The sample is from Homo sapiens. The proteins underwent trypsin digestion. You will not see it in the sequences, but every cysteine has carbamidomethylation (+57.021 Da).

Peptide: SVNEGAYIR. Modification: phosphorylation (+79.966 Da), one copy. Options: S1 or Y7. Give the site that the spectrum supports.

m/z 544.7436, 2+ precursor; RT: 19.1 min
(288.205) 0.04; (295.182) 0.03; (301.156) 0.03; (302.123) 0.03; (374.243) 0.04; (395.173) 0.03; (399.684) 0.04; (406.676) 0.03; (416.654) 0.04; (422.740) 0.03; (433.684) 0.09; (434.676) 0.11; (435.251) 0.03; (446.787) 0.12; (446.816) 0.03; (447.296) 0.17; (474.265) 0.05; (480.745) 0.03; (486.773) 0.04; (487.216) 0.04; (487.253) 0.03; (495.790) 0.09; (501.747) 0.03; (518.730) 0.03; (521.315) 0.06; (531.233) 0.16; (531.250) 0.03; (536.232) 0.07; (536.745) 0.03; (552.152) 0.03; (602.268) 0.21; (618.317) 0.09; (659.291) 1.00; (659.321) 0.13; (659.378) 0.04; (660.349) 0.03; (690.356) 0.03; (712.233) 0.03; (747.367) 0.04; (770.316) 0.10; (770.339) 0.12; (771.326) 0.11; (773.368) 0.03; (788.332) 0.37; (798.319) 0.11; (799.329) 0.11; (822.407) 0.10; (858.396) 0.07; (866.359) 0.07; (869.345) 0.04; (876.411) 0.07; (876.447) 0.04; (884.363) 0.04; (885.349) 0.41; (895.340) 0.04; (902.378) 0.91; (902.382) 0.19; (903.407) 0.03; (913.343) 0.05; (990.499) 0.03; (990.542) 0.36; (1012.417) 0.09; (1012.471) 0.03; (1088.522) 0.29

On the basis of y5 at 659.291, y6 at 788.332 and y7 at 902.378, the site that fits is Y7, not S1. With the modification at Y7, the peptide reads SVNEGAY(+79.97)IR.

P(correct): 0.99
Assigned peaks:
m/z 659.291: y5
m/z 902.378: y7
m/z 885.349: y7-NH3
m/z 788.332: y6
m/z 602.268: y4
m/z 531.233: y3
m/z 770.316: y6-H2O
m/z 536.232: prec-NH3++
m/z 288.205: y2
m/z 884.363: y7-H2O
m/z 487.216: b5
m/z 301.156: b3